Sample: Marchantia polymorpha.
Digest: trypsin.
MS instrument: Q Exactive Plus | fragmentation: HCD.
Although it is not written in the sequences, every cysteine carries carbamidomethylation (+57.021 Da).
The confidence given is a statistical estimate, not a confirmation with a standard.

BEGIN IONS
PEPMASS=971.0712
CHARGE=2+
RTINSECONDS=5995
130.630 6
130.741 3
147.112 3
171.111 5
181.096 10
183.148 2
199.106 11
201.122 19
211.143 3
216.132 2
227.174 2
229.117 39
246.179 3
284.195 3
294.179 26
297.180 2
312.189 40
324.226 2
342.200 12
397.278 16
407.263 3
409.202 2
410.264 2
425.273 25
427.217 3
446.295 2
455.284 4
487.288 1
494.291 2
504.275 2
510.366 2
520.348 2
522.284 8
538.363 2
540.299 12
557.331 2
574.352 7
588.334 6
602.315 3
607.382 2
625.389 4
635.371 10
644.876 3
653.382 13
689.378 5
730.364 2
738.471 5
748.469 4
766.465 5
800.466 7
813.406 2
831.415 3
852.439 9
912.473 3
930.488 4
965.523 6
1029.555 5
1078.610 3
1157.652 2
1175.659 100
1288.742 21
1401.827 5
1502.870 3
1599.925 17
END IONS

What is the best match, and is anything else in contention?
DLLPTLLPLLYDQTVVK [confident]

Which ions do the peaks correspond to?
y1: 147.112
y2: 246.179
y4: 446.295
y5: 574.352
y6: 689.378
y7: 852.439
y8: 965.523
y9: 1078.610
y10: 1175.659
y10^2: 588.334
y11: 1288.742
y11^2: 644.876
y12: 1401.827
y13: 1502.870
y14: 1599.925
y14^2: 800.466
b2: 229.117
b3: 342.200
b5: 540.299
b6: 653.382
b7: 766.465
y5-17: 557.331
y10-18: 1157.652
b5-18: 522.284
b6-18: 635.371
a2: 201.122
a6: 625.389
a7: 738.471
internal PT-28: 171.111
internal PT-18: 181.096
internal LP-28: 183.148
internal PT: 199.106
internal LP: 211.143
internal LL: 227.174
internal LPT-18: 294.179
internal LPT: 312.189
internal LLP: 324.226
internal LLPT: 425.273
internal PLLY: 487.288
internal PLLYD: 602.315

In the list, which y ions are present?
y1, y2, y4, y5, y6, y7, y8, y9, y10, y11, y12, y13 and y14.

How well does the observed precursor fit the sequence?
Computed m/z 971.0690, giving +2.3 ppm error.

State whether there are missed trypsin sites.
No missed sites.

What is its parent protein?
Cullin-associated NEDD8-dissociated protein 1 (Mp_1g02440, A0AAF6AKQ6), residues 1048 to 1064; the same sequence is also encoded elsewhere (other genes: 1).